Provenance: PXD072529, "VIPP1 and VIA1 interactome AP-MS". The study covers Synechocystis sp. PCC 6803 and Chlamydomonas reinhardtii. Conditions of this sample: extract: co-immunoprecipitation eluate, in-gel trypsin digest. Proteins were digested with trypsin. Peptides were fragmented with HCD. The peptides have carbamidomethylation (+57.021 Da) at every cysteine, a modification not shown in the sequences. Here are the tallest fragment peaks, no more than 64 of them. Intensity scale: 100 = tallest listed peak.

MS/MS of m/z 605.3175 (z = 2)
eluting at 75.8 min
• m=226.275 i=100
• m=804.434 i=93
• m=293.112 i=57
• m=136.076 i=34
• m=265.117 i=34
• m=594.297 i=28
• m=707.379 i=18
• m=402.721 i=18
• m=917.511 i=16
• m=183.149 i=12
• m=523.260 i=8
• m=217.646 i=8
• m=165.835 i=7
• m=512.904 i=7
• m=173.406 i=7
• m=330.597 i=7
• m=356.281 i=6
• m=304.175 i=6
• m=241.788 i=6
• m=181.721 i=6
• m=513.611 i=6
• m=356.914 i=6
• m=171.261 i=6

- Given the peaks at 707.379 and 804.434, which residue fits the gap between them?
  A residue mass of 97.053, that of proline (P), matches the observed gap of 97.055.

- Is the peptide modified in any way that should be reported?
  No, none to report.

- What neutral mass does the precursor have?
  Computed: 1208.620 Da. Method: (m/z − 1.00728) × 2.

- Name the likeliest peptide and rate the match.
  1. YELPLAYANR (99%)

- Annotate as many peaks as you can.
  804.434 = y7, 293.112 = b2, 136.076 = imm. Y, 265.117 = a2, 594.297 = y5, 707.379 = y6, 402.721 = y7 2+, 917.511 = y8, 523.260 = y4

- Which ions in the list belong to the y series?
  y4, y5, y6, y7 and y8.

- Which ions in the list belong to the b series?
  b2.

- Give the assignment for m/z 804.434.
  m/z: 804.434 | Ion: y7 | Description: the last 7 residues (PLAYANR), charge 1+

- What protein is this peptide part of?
  Uncharacterized protein (CHLRE_02g093350v5, A0A2K3E1E9, Chlamydomonas reinhardtii), residues 295 to 304.